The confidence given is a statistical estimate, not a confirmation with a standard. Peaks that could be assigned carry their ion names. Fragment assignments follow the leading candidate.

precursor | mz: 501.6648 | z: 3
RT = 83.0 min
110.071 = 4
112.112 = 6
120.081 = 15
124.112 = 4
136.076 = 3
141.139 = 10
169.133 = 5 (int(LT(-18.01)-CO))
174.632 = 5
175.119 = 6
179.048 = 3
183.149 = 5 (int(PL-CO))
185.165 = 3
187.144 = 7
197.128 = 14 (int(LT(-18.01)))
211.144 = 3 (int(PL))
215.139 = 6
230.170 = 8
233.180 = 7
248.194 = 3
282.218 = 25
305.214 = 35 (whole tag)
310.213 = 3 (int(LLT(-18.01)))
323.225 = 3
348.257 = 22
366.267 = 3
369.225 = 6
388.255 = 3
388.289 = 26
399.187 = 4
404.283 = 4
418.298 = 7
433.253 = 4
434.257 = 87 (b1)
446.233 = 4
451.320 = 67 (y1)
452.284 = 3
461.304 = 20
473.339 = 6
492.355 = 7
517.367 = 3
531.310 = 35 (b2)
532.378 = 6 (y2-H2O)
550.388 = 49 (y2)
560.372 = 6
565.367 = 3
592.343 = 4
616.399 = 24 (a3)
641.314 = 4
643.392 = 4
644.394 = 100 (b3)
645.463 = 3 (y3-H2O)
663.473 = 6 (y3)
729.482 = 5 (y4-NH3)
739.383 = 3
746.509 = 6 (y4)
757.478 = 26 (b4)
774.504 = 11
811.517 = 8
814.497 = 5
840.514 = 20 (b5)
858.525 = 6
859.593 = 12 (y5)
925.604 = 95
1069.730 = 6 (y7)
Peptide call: (+304.21)-EPLLT(-18.01)LVK(+304.21) - 80%; alternatively none of these - 20%
Measured neutral mass: 1501.973 Da

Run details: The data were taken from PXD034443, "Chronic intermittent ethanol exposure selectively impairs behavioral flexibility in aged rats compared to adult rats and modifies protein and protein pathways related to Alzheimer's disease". organism=Rattus norvegicus. The sample: material: hippocampus; time: aged (70 weeks old at start); tmt mix: ethanol gavage and water gavage rats; fraction: 14. Enzyme used for proteolysis: trypsin. Acquisition instrument: Q Exactive HF.